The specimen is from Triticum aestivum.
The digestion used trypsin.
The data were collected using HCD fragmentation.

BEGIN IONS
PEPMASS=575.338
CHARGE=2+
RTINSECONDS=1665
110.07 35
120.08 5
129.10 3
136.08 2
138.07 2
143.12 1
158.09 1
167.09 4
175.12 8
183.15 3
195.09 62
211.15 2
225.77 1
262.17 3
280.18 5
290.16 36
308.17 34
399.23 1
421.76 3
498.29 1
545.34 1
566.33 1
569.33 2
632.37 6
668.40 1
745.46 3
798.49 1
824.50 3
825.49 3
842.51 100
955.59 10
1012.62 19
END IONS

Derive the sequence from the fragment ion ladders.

With m/z 575.338 and charge 2+, the precursor has a neutral mass of 1148.661 Da.

Reading from the C-terminal end, the y series starts at water plus a proton (19.018):
y1 175.12: +156.10 = R
y? 545.34: +370.22 = a gap (residues unknown)
y? 632.37: +87.03 = S
y? 745.46: +113.09 = L/I
y? 842.51: +97.05 = P
y? 955.59: +113.08 = L/I
y? 1012.62: +57.03 = G
Beyond the last y ion, up to the whole peptide (MH+): 137.05 = H

b ions in order from the N-terminus, measured from a proton (1.007):
b2 195.09: +194.08 = a gap, perhaps G + H
b3 308.17: +113.08 = L/I

Putting the steps together: HGLPLS<gap 370.22>R. This is not a full sequence. I and L are not distinguished.

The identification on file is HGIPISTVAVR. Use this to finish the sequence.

370.22: TVAV, 370.222 by calculation
Its calculated mass is 1148.667 Da, and the precursor gives 1148.661.

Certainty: high
Annotated peaks:
  842.51 y8
  195.09 b2
  290.16 b3-H2O
  110.07 imm H
  308.17 b3
  1012.62 y10
  955.59 y9
  175.12 y1
  632.37 y6
  280.18 a3
  167.09 a2
  825.49 y8-NH3
  745.46 y7
  183.15 int. IP-CO
  824.50 y8-H2O
  421.76 y8 2+
  569.33 int. PISTVA
  211.15 int. IP
  399.23 int. PIST
  566.33 parent-H2O 2+
  545.34 y5
  158.09 y1-NH3
  498.29 y10-NH3 2+